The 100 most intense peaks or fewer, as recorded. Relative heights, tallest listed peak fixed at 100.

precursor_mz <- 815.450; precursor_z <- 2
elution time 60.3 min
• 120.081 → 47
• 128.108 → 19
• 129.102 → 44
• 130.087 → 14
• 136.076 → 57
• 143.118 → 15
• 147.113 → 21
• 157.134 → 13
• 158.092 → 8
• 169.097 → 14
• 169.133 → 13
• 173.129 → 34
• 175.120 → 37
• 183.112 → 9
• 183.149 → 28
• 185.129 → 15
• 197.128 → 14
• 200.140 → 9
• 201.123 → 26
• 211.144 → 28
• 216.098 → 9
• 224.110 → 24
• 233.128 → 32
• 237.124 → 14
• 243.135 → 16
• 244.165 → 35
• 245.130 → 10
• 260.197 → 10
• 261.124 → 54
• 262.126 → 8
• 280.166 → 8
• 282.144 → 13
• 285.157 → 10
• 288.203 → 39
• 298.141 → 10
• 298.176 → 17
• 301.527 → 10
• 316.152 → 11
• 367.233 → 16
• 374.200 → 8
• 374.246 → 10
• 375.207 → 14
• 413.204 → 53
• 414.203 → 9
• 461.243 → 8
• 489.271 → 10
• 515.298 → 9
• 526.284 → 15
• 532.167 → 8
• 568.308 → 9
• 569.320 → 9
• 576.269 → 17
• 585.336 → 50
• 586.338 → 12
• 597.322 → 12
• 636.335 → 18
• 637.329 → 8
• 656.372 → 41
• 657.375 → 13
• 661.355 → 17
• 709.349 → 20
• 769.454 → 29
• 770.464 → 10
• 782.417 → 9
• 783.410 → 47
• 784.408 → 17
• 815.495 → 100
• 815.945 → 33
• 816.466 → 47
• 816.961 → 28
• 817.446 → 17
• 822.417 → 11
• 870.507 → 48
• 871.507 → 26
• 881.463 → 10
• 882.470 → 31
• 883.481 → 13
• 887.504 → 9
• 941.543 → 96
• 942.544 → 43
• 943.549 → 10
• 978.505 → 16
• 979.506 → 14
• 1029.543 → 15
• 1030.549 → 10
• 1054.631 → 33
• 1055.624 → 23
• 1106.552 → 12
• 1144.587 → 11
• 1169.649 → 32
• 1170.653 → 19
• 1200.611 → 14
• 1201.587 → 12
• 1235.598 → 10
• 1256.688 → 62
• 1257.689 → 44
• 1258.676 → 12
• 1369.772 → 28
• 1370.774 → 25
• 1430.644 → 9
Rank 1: YPLSDIATLAPAELR - firm, 99%
Modified residues: none | Backbone bonds with an ion: 11 of 14 | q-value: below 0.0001 | Protein match: Uncharacterized protein (OGH68_18175, A0ABY6I883) | Taxon: Streptomyces peucetius | Neutral mass: 1628.885 Da | Residues the ladder does not order: Y1-P2, P11-E13
Fragment ions:
- Imm-Y, 136.076
- y1-NH3, 158.092
- y1, 175.120
- a2, 233.128
- b2, 261.124
- b2 iso1, 262.126
- int(PLS-H2O), 280.166
- y2, 288.203
- int(PAE), 298.141
- int(PLS), 298.176
- int(LSD), 316.152
- int(PLSD), 413.204
- b4, 461.243
- int(PLSDI), 526.284
- y5-NH3, 568.308
- b5, 576.269
- y5, 585.336
- y5 iso1, 586.338
- int(PLSDIA), 597.322
- y6, 656.372
- y6 iso1, 657.375
- y7, 769.454
- y7 iso1, 770.464
- y8, 870.507
- y8 iso1, 871.507
- y9, 941.543
- y9 iso1, 942.544
- y9 iso2, 943.549
- y10, 1054.631
- y11, 1169.649
- y11 iso1, 1170.653
- y12, 1256.688
- y12 iso1, 1257.689
- y13, 1369.772
- y13 iso1, 1370.774

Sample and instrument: Sample species: Streptomyces peucetius subsp. caesius. For digestion, trypsin was used. Spectra were recorded on Q Exactive HF using HCD fragmentation.